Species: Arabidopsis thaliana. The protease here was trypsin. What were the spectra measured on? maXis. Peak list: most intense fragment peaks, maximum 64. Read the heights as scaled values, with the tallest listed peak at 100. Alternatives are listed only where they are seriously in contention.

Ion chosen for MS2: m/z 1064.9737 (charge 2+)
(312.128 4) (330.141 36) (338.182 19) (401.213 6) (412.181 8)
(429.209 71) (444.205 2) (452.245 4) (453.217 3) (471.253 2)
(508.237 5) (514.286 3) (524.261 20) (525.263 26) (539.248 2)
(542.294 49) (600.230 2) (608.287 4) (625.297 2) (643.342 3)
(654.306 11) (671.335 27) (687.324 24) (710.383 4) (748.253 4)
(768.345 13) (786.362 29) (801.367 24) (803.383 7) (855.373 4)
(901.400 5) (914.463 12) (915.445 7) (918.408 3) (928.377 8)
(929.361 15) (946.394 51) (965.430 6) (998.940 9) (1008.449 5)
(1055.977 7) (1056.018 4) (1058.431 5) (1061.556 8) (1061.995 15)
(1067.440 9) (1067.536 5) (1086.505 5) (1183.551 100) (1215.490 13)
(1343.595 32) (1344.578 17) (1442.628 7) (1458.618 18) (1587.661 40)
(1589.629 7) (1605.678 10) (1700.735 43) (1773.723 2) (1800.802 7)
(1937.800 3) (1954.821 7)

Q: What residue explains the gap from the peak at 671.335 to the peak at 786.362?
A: Difference 115.027, in line with aspartate (D) (residue mass 115.027).

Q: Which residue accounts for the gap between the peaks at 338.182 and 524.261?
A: The residue matching the gap of 186.079 is tryptophan (W), residue mass 186.079.

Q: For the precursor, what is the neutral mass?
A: 2127.933 Da; that is (m/z − 1.00728) times 2.

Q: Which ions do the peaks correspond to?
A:
338.182,y2+
524.261,y3+
687.324,y4+
801.367,y5+
914.463,y6+
1086.505,y8+
1183.551,y9+
1343.595,y10+
1458.618,y11+
1587.661,y12+
1700.735,y13+
330.141,b3+
429.209,b4+
542.294,b5+
671.335,b6+
786.362,b7+
946.394,b8+
1215.490,b11+
1442.628,b13+
1605.678,b14+
1954.821,b16+
998.940,y16-H2O++
312.128,b3-H2O+
412.181,b4-NH3+
525.263,b5-NH3+
654.306,b6-NH3+
768.345,b7-H2O+
928.377,b8-H2O+
929.361,b8-NH3+
1937.800,b16-NH3+
401.213,a4+
643.342,a6+
1055.977,precursor-H2O++

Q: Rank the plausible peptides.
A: NSQVLEDC[Carbamidomethyl]PGDLNYWYR (0.99)

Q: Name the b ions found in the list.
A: b3, b4, b5, b6, b7, b8, b11, b13, b14 and b16.